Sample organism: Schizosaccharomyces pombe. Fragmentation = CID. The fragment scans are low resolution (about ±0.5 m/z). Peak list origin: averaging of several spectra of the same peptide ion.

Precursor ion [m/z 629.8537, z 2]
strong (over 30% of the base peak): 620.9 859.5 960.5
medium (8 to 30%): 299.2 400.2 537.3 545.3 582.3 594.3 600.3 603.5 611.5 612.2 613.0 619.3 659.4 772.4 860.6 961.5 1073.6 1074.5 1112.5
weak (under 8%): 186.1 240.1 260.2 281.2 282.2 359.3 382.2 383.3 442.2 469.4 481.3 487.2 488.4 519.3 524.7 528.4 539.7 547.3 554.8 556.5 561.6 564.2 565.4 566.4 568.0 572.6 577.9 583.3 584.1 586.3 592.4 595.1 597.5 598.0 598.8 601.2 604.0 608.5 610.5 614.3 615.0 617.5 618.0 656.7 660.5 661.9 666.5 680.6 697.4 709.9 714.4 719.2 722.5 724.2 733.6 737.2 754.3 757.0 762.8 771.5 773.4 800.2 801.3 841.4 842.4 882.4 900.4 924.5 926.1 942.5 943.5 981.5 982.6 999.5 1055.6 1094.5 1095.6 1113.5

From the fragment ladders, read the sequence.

Since the precursor at m/z 629.8537 has charge 2+, its neutral mass is 1257.693 Da.

y ladder (C-terminus first), start = water + proton (19.018):
y2 260.2: +241.2 = perhaps K/Q + L/I (order unknown)
y3 359.3: +99.1 = V
y4 488.4: +129.1 = E
y5 545.3: +56.9 = G
y6 659.4: +114.1 = N
y7 772.4: +113.0 = L/I
y8 859.5: +87.1 = S
y9 960.5: +101.0 = T
y10 1073.6: +113.1 = L/I
Taking the last y ion from MH+ leaves 185.1 = perhaps A + N, or G + K/Q (order unknown)

b series, read from the N-terminus, starting from a proton (1.007):
b2 186.1: +185.1 = perhaps A + N, or G + K/Q (order unknown)
b3 299.2: +113.1 = L/I
b4 400.2: +101.0 = T
b5 487.2: +87.0 = S
b6 600.3: +113.1 = L/I
b7 714.4: +114.1 = N
b 900.4: +186.0 = perhaps W, or A + D, or E + G, or S + V (order unknown)
b 999.5: +99.1 = V
b 1112.5: +113.0 = L/I
The whole peptide (MH+ - H2O) lies 128.2 above the last b ion, matching K/Q

From these steps alone: [185.1]LTSLNGEVL(K/Q). L = Leu or Ile.

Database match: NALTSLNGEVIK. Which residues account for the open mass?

Gap 185.1 -> NA (185.080)
Peptide mass: 1257.693 Da (calculated).

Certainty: high
Ions assigned: 186.1 [b2]; 260.2 [y2]; 281.2 [b3-18]; 299.2 [b3]; 359.3 [y3]; 382.2 [b4-18]; 400.2 [b4]; 487.2 [b5]; 488.4 [y4]; 537.3 [y10^2]; 545.3 [y5]; 582.3 [b6-18]; 600.3 [b6]; 601.2 [b6 13C]; 620.9 [precursor-18^2]; 659.4 [y6]; 660.5 [y6 13C]; 697.4 [b7-17]; 714.4 [b7]; 772.4 [y7]; 773.4 [y7 13C]; 842.4 [y8-17]; 859.5 [y8]; 860.6 [y8 13C]; 882.4 [b9-18]; 900.4 [b9]; 942.5 [y9-18]; 943.5 [y9-17]; 960.5 [y9]; 961.5 [y9 13C]; 981.5 [b10-18]; 999.5 [b10]; 1055.6 [y10-18]; 1073.6 [y10]; 1074.5 [y10 13C]; 1094.5 [b11-18]; 1095.6 [b11-17]; 1112.5 [b11]; 1113.5 [b11 13C]